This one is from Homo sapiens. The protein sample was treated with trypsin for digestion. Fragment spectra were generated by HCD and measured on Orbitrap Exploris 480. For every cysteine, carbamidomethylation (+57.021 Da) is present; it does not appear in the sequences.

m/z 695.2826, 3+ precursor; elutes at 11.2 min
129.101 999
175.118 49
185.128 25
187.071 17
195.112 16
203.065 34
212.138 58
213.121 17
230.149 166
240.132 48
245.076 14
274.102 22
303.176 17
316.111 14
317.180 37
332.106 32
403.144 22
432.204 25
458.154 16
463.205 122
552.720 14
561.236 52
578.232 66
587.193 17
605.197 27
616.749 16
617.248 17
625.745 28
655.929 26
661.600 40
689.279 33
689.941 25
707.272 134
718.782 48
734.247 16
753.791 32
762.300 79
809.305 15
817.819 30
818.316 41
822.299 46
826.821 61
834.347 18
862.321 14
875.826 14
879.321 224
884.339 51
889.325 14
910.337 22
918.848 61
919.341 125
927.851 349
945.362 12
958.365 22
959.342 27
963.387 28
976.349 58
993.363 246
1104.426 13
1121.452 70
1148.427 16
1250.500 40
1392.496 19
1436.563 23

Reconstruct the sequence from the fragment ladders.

Taking the precursor at m/z 695.2826 with its charge of 3+, we get a neutral mass of 2082.826 Da.

y ladder as read from the C-terminus, with water plus a proton (19.018) as the base:
y1 175.118: +156.100 = R
y2 303.176: +128.058 = Q
y3 463.205: +160.029 = C(+57.02)
y4 578.232: +115.027 = D
y5 707.272: +129.040 = E
y6 822.299: +115.027 = D
y7 879.321: +57.022 = G
y8 993.363: +114.042 = N
y9 1121.452: +128.089 = K
y10 1250.500: +129.048 = E
y? 1436.563: +186.063 = a gap that could be W, or A + D, or E + G
Intact peptide (MH+) less the final y ion: 647.27 = an open gap

Take a proton (1.007) as the start and read the b series from the N-terminus:
b2 230.149: +229.142 = a gap that could be K + T
b3 317.180: +87.031 = S
b4 432.204: +115.024 = D
b? 834.347: +402.143 = an open gap
b? 963.387: +129.040 = E

Across the two ladders, b 432.204 to the complement of y 1436.563: 216.07 = a gap that could be D + T, or E + S

Putting the steps together: <gap 229.142>SD<gap 216.07><gap 186.063>EKNGDEDCQR. This is not a full sequence.

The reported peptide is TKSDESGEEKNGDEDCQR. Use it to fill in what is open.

The gap of 229.142 is TK, calculated 229.143.
The gap of 216.07 is ES, calculated 216.075.
The gap of 186.063 is GE, calculated 186.064.
The whole peptide comes to 2082.840 Da, against 2082.826 measured.

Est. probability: 99%
Assigned peaks: y1 (175.118), int. GE (187.071), int. SD (203.065), b2-H2O (212.138), b2-NH3 (213.121), b2 (230.149), int. DE (245.076), int. ESG (274.102), y2 (303.176), int. GEE (316.111), b3 (317.180), int. SDE (332.106), y6-NH3++ (403.144), b4 (432.204), y3 (463.205), y9-NH3++ (552.720), y9++ (561.236), y4 (578.232), y10-H2O++ (616.749), y10-H2O++ isotope (617.248), y17+++ (661.600), y5 (707.272), y12++ (718.782), y13-NH3++ (753.791), y13++ (762.300), y14-H2O++ (817.819), y14-NH3++ (818.316), y6 (822.299), y14++ (826.821), b8 (834.347), y15-NH3++ (875.826), y7 (879.321), y15++ (884.339), y16-H2O++ (918.848), y16-NH3++ (919.341), y16++ (927.851), b9 (963.387), y8 (993.363), y9-NH3 (1104.426), y9 (1121.452), y10 (1250.500), y12 (1436.563)